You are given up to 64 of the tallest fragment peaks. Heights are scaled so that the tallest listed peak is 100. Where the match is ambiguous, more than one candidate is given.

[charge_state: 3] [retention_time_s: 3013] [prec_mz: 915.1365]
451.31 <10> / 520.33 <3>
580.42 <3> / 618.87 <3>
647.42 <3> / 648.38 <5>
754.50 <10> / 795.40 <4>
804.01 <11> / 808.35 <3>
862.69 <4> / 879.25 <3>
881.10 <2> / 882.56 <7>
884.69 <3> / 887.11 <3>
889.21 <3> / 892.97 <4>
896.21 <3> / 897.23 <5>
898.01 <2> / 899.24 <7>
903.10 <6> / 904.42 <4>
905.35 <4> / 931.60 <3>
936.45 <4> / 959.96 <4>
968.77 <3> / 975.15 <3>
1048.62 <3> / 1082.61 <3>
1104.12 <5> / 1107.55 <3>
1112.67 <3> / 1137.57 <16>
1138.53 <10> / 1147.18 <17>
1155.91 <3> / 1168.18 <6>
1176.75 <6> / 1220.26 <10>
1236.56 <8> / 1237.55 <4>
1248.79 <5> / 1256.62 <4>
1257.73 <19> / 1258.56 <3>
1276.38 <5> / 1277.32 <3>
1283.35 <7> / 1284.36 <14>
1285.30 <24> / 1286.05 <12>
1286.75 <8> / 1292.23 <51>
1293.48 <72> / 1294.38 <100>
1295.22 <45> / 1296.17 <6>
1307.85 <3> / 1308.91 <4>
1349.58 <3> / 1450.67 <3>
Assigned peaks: y1 (451.31), b2 (520.33), y2 (580.42), y9²⁺ (647.42), b3 (648.38), y11²⁺ (754.50), y4 (795.40), b11²⁺ (804.01), b4 (808.35), y5 (882.56), y14²⁺ (904.42), b14²⁺ (931.60), b15²⁺ (975.15), y16²⁺ (1048.62), b17²⁺ (1082.61), b7 (1107.55), y17²⁺ (1112.67), y8 (1137.57), y8 13C (1138.53), b18²⁺ (1147.18), y18²⁺ (1176.75), b8 (1236.56), b8 13C (1237.55), b9 (1349.58), b10 (1450.67)
Best match: (tmtpro)-SQQC(cam)QGNELTRPSASSQEK(tmtpro) [firm]
PTMs: a TMTpro tag on the N-terminus, carbamidomethylation on C4 and a TMTpro tag on K19
Elemental formula: C99[13C]14H189N31[15N]4O41S
Monoisotopic mass: 2742.3852 Da
Intensity explained: 24%
Backbone bonds with an ion: 14 of 18
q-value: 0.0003
Organism: Homo sapiens
Residues whose order the peaks leave open: G6-N7, P12-A14, S16-Q17

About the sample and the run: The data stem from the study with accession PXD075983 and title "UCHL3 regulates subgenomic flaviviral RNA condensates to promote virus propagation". Taxon: Homo sapiens. Biotin-labelled proteins captured on streptavidin magnetic beads, eluted by boiling, digested, TMT labelled, peptides fractionated; LC-MS/MS on Q Exactive Orbitrap. Experimental condition: strain: HEK293; material: streptavidin pulldown of cell lysate; extract: biotinylated proteins (BASU proximity labelling, streptavidin enrichment); mixed conditions: ZIKV sfRNA-BoxB or control RNA motif, Zika virus or mock infection. Digestion enzyme: trypsin. Acquired on Q Exactive HF with CID. Fragment m/z values are accurate only to about 0.5.